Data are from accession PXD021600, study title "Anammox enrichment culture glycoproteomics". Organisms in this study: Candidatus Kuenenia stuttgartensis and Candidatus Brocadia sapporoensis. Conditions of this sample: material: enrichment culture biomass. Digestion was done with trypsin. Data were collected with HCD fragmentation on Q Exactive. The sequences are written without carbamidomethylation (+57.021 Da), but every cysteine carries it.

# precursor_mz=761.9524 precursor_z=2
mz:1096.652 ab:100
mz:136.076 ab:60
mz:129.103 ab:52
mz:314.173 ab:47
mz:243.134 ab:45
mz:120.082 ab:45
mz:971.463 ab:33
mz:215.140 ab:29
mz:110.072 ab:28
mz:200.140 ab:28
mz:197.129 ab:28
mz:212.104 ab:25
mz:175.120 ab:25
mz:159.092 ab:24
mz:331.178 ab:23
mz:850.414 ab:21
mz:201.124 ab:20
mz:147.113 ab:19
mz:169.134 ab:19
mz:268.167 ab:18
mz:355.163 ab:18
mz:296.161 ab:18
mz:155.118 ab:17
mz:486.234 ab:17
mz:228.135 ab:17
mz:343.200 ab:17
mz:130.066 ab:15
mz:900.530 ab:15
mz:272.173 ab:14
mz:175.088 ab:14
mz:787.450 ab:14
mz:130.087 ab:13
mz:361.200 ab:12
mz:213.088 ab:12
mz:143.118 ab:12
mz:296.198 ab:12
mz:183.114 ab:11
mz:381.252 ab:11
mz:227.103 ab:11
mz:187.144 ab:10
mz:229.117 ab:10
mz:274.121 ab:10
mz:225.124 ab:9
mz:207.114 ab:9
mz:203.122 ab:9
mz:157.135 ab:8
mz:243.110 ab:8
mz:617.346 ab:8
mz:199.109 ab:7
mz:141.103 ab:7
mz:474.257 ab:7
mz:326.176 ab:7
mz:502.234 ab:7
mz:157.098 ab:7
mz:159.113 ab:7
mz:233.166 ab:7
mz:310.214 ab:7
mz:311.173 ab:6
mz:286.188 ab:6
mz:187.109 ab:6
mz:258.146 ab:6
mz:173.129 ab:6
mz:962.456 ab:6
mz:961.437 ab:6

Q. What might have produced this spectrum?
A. ELAIPVIAVSQLNR
Certainty: firm, 99%

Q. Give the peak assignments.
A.
175.120 → y1
617.346 → y5
787.450 → y7
900.530 → y8
1096.652 → y10
243.134 → b2
314.173 → b3
225.124 → b2-H2O
296.161 → b3-H2O
215.140 → a2
258.146 → internal AVS
310.214 → internal IPV
381.252 → internal AIPV

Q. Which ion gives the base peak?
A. m/z 1096.652 is y10: the last 10 residues (PVIAVSQLNR), charge 1+.

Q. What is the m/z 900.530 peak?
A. The ion y8 gives the peak at m/z 900.530; it corresponds to the last 8 residues (IAVSQLNR), charge 1+.

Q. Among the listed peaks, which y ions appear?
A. y1, y5, y7, y8 and y10.

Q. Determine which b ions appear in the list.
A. b2 and b3.